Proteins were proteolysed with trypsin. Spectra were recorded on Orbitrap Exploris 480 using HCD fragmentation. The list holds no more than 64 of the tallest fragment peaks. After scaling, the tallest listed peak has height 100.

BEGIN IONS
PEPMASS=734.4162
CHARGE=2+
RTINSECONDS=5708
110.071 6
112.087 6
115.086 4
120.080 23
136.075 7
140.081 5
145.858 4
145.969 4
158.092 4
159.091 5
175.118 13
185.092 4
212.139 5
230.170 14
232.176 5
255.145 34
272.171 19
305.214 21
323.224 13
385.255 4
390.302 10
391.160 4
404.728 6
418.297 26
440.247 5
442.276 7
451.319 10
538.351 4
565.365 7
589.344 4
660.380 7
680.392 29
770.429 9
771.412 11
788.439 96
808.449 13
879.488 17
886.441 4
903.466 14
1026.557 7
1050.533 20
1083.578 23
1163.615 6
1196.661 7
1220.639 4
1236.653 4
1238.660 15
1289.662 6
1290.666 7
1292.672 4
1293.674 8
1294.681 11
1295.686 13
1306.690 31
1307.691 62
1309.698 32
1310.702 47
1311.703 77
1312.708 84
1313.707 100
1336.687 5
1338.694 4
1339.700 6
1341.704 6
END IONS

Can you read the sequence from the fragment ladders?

Since the precursor at m/z 734.4162 has charge 2+, its neutral mass is 1466.818 Da.

y series, read from the C-terminus, starting from water plus a proton (19.018):
y1 175.118: +156.100 = R
y2 272.171: +97.053 = P
y3 385.255: +113.084 = L/I
y4 442.276: +57.021 = G
y5 589.344: +147.068 = F
y6 660.380: +71.036 = A
y7 788.439: +128.059 = Q
y8 903.466: +115.027 = D
y9 1050.533: +147.067 = F
Last y ion to whole peptide (MH+): 417.29 = L/I with the terminal +304.21

The b ladder begins at 1.007 (a proton) and is read from the N-terminus:
b1 418.297: +417.290 = L/I with the terminal +304.21
b2 565.365: +147.068 = F
b3 680.392: +115.027 = D
b4 808.449: +128.057 = Q
b5 879.488: +71.039 = A
b6 1026.557: +147.069 = F
b7 1083.578: +57.021 = G
b8 1196.661: +113.083 = L/I
Interval from the last b ion to the full peptide (MH+ less H2O): 253.15 = tentatively P + R, order unknown

The matched sequence, (+304.21)-LFDQAFGLPR, has a theoretical mass of 1466.821 Da. These steps cannot tell L from I.

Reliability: firm, 99%
Assignments: Imm-R-17 = 112.09; Imm-F = 120.08; y1-17 = 158.09; y1 = 175.12; y2-17 = 255.15; y2 = 272.17; intact tag = 305.21; y3 = 385.26; a1 = 390.30; int FDQ = 391.16; b1 = 418.30; y4 = 442.28; b2 = 565.37; y5 = 589.34; y6 = 660.38; b3 = 680.39; y7-17 = 771.41; y7 = 788.44; b4 = 808.45; b5 = 879.49; y8-17 = 886.44; y8 = 903.47; b6 = 1026.56; y9 = 1050.53; b7 = 1083.58; b8 = 1196.66